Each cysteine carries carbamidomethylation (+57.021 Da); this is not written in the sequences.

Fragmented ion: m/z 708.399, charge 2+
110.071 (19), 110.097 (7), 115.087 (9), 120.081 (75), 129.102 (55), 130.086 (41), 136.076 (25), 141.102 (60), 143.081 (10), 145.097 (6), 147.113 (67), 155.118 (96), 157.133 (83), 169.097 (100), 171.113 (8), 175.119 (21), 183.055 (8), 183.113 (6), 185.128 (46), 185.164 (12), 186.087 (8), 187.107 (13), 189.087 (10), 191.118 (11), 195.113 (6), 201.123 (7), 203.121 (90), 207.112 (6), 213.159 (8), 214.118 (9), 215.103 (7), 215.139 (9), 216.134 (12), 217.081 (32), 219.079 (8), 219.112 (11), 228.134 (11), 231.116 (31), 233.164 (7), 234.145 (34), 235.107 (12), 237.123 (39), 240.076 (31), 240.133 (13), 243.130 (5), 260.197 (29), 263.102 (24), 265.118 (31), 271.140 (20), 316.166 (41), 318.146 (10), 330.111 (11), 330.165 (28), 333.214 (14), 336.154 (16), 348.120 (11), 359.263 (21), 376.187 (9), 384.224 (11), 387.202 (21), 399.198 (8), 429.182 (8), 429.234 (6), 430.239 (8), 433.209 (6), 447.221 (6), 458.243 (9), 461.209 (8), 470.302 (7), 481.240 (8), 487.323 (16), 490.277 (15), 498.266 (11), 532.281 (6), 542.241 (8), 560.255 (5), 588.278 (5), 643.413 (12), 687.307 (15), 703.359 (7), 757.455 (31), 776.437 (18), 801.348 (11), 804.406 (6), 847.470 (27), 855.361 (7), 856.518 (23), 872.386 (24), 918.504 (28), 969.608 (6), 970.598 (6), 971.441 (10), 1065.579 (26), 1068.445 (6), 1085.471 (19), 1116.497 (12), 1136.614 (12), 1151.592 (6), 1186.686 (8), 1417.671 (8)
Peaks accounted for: 147.113: y1 +K, 260.197: y2 +I, 359.263: y3 +V, 487.323: y4 +Q, 643.413: y6 +GV, 757.455: y7 +N, 856.518: y8 +V, 969.608: y9 +L, 231.116: b2 +VM, 318.146: b3 +S, 129.102: y1-H2O, 130.086: y1-NH3, 470.302: y4-NH3, 429.182: b4-H2O, 203.121: a2, 271.140: internal VNG, 330.111: internal MSE-H2O, 330.165: internal SEL, 348.120: internal MSE, 384.224: internal LVNG, 399.198: internal NGVQ, 429.234: internal SELV, 461.209: internal MSEL
Putative IDs:
#1 VMSELVNGVQVIK - 99%
Mods: none; Monoisotopic mass: 1414.7854 Da; Bond coverage: 10 of 12; Neutral mass: 1414.783 Da

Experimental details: The study's record names Spodoptera frugiperda and Trichoplusia ni. The sample: strain: Sf21; material: cells; extract: tryptic peptides, high pH reversed-phase prefractionated; method: MaxQuant Andromeda peak list, HCD FTMS. Digestion enzyme: trypsin. Note that fragments of known charge are reported as if singly charged.